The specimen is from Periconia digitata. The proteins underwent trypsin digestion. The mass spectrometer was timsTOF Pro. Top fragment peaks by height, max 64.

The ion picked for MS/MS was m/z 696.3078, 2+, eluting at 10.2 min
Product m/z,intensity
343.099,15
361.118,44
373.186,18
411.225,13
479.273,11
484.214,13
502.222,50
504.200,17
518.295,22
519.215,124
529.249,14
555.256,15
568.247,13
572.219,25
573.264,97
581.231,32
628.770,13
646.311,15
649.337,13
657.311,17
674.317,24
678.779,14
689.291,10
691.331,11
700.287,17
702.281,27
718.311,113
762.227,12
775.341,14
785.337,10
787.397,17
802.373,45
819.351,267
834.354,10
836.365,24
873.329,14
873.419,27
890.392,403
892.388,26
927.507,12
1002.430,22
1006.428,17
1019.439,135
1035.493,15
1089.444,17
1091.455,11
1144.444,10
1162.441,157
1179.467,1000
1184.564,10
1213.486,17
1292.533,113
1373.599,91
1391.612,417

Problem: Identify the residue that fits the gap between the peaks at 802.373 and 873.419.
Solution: The residue mass of alanine (A) is 71.037, which matches the gap of 71.046.

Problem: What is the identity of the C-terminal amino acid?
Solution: Arginine (R).

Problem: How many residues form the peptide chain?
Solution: 12 amino acid residues.

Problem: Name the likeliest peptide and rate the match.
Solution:
- VIC[+57.0215]EATQADDNR | 0.99

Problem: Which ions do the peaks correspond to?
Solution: 519.22 is y4+, 718.31 is y6+, 819.35 is y7+, 890.39 is y8+, 1019.44 is y9+, 1179.47 is y10+, 1292.53 is y11+, 373.19 is b3+, 573.26 is b5+, 674.32 is b6+, 802.37 is b7+, 873.42 is b8+, 700.29 is y6-H2O+, 1162.44 is y10-NH3+, 581.23 is y10-H2O++, 484.21 is b4-H2O+, 555.26 is b5-H2O+, 785.34 is b7-NH3+, 1391.61 is prec+, 361.12 is internal C[+57.0215]EA

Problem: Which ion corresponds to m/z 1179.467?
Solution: m/z 1179.467: y10+, the last 10 residues (CEATQADDNR), charge 1+.

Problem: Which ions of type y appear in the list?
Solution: y4, y6, y7, y8, y9, y10 and y11.

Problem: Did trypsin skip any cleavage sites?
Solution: It has none.